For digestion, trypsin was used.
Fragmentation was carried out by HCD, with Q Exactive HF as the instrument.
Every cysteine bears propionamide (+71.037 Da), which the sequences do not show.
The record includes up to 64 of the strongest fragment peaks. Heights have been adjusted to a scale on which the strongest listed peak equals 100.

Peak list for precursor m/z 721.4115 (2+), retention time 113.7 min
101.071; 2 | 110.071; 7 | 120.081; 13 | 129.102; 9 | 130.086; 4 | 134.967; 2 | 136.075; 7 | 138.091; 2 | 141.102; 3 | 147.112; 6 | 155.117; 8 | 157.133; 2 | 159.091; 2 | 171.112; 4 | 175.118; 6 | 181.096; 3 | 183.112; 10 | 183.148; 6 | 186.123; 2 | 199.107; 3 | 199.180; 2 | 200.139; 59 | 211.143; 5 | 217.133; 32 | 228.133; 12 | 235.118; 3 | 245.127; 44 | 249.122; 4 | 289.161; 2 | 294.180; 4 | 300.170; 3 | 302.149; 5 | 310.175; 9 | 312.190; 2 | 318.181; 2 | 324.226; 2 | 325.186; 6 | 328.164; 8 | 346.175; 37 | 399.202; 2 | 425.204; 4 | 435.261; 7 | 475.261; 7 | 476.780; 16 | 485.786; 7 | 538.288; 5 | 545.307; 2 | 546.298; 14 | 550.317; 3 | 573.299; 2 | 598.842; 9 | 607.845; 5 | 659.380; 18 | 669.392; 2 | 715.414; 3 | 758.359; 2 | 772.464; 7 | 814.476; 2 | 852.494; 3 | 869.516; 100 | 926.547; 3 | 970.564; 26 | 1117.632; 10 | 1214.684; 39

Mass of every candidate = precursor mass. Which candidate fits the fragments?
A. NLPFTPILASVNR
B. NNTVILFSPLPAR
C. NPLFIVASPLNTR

Pick A, NLPFTPILASVNR. b and y ions matched to peaks: 16 for A, 1 for B and 5 for C.

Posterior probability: 99%
What each peak is: y1 (175.12), y2 (289.16), y4 (475.26), y5 (546.30), y6 (659.38), y7 (772.46), y8 (869.52), y8²⁺ (435.26), y9 (970.56), y9²⁺ (485.79), y10 (1117.63), y11 (1214.68), y11²⁺ (607.85), b2 (228.13), b3 (325.19), b5 (573.30), y8-NH3 (852.49), y9-H2O²⁺ (476.78), y10-H2O²⁺ (550.32), y11-H2O²⁺ (598.84), a2 (200.14), a5 (545.31), int TP-CO (171.11), int TP-H2O (181.10), int LP-CO (183.15), int TP (199.11), int LP (211.14), int PF-CO (217.13), int PF (245.13), int FT (249.12), int TPI-H2O (294.18), int TPI (312.19), int PIL (324.23), int PFT-H2O (328.16), int PFT (346.18), int PFTPIL (669.39), Imm-F (120.08)